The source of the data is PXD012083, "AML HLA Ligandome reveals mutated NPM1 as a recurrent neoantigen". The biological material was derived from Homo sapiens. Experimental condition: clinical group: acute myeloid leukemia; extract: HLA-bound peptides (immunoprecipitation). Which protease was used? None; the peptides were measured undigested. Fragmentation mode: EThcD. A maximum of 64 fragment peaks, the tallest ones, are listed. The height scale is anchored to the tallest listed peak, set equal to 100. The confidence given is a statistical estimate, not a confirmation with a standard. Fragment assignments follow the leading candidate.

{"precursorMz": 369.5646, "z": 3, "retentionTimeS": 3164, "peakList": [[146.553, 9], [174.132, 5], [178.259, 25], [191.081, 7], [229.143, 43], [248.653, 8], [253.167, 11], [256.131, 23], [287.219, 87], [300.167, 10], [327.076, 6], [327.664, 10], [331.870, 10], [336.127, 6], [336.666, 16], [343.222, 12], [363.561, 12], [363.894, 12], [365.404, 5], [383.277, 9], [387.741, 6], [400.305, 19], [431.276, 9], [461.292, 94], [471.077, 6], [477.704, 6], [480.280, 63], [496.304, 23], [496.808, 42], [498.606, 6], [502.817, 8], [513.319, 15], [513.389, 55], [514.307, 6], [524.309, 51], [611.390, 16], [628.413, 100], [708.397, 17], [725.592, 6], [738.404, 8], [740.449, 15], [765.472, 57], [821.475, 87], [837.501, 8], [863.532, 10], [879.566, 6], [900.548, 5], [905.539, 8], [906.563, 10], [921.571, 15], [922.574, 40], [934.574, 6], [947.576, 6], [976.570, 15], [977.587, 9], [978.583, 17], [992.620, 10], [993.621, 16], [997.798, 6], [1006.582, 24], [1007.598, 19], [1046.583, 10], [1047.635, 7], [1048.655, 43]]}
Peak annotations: y4 496.304, y4(2+) 248.653, y7 +LLD 837.501, y8(3+) +R 331.870, z3 +RAL 343.222, z4 +H 480.280, z6 +LD 708.397, z7 +L 821.475, z8 +R 977.587, b3 +LRL 383.277, b5 +LD 611.390, c2 +LR 287.219, c3 +L 400.305, c4 +L 513.389, c5 +D 628.413, c6 +H 765.472, c7 +R 921.571, c7(2+) 461.292, c8 +A 992.620, c8(2+) 496.808, y8-NH3 976.570, z8+H 978.583, b2-NH3 253.167, p-H2O(3+) 363.561, p-NH3(3+) 363.894
Rank 1: LRLLDHRAL
ID confidence: 0.99
Elemental formula: C49H87N17O12; Mass error: -0.0 ppm; Matched intensity: 61%; Source protein: Interleukin-17 receptor A (IL17RA, Q96F46); Taxon: Homo sapiens